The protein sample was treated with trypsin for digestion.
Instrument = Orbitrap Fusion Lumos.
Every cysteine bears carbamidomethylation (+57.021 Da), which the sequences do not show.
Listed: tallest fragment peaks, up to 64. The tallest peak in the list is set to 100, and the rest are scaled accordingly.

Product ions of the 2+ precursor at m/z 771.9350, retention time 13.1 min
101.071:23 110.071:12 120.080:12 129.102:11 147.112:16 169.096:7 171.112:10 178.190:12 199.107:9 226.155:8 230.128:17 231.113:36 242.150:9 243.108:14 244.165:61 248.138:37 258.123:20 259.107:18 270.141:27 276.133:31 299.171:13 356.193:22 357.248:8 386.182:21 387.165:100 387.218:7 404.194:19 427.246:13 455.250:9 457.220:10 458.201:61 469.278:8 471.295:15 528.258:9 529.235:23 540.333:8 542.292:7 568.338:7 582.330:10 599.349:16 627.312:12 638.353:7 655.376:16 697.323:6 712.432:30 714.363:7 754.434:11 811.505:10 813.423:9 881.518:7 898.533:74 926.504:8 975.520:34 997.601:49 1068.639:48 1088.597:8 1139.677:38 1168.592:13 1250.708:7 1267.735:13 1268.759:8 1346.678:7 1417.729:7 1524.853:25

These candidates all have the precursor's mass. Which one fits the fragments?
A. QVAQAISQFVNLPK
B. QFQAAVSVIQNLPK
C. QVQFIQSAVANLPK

B. Totals of matched b and y ions: 5 for A, 14 for B and 6 for C.

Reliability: 0.99
Interpreted peaks: 101.07 a1; 120.08 imm. F; 129.10 y1-H2O; 147.11 y1; 171.11 internal-AV; 226.16 y2-H2O; 242.15 internal-IQ; 243.11 internal-QN; 244.17 y2; 248.14 a2; 258.12 b2-H2O; 259.11 b2-NH3; 276.13 b2; 356.19 internal-IQN; 357.25 y3; 386.18 b3-H2O; 387.17 b3-NH3; 404.19 b3; 457.22 b4-H2O; 458.20 b4-NH3; 469.28 internal-IQNL; 471.30 y4; 528.26 b5-H2O; 529.24 b5-NH3; 599.35 y5; 712.43 y6; 811.51 y7; 813.42 b8-H2O; 898.53 y8; 926.50 b9-H2O; 997.60 y9; 1068.64 y10; 1139.68 y11; 1250.71 y12-NH3; 1267.74 y12